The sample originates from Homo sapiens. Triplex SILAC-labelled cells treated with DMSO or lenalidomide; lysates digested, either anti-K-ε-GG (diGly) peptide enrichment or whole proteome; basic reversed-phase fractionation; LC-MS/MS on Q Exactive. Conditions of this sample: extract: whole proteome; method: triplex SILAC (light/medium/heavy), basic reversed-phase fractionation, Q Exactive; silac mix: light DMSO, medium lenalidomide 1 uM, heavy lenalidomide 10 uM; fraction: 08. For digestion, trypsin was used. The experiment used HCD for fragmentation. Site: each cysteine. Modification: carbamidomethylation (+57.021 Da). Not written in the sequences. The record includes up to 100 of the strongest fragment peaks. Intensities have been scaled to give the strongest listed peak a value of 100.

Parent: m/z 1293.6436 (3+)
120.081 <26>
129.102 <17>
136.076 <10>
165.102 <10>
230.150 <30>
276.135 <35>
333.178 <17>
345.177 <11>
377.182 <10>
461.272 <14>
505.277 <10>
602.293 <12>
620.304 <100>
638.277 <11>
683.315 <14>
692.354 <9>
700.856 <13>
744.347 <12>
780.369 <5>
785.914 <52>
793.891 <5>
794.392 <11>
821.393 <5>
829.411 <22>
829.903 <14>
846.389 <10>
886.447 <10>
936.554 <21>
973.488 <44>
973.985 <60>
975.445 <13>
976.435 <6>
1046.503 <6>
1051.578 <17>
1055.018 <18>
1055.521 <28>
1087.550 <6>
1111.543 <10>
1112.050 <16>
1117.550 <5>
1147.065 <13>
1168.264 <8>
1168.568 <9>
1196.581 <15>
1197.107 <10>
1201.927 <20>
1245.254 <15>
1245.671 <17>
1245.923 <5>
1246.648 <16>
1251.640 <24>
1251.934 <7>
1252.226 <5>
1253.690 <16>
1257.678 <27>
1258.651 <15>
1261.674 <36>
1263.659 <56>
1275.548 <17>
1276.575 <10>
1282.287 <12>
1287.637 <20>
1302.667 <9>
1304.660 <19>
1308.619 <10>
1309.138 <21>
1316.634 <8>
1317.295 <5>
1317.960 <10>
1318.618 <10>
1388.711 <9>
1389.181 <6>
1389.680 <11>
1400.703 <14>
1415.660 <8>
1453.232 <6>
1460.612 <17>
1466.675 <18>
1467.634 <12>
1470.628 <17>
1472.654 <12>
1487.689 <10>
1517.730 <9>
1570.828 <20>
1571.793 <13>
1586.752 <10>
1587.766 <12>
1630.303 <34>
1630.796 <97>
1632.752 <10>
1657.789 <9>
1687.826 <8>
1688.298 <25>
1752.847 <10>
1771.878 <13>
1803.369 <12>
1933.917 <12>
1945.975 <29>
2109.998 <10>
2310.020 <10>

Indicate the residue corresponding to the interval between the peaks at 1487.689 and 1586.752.
Gap of 99.063 observed, consistent with residue mass 99.068 for valine (V).

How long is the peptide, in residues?
The peptide has 34 residues.

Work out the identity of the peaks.
imm F	120.08
y1-H2O	129.10
imm Y	136.08
int. TK	230.15
b2	276.14
y3	333.18
int. TKD	345.18
b3	377.18
y4	461.27
b4	505.28
b5-H2O	602.29
b5	620.30
b11^2	638.28
int. PYDGIH	683.32
y12-NH3^2	692.35
y12^2	700.86
b13^2	744.35
y14^2	785.91
b14^2	793.89
b15^2	829.41
b7	846.39
y8	936.55
y17^2	973.49
y17^2+i	973.99
b8	975.45
y18-NH3^2	1046.50
y9	1051.58
y18^2	1055.02
y18^2+i	1055.52
y19^2	1111.54
y19^2+i	1112.05
y20^2	1147.07
y32^3	1201.93
y11-H2O	1245.67
y11-NH3	1246.65
y11	1263.66
b11	1275.55
precursor-H2O^3	1287.64
y23^2	1302.67
b23^2	1308.62
y25^2	1388.71
y12	1400.70
b13	1487.69
y14	1570.83
b14	1586.75
b14+i	1587.77
y29^2	1630.30
y29^2+i	1630.80
b15	1657.79
y30^2	1687.83
b16-H2O	1752.85
b17	1933.92
y17	1945.98

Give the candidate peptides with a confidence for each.
FQTKDPEEQGDIVVALYPYDGIHPDDLSFKKGEK - 0.99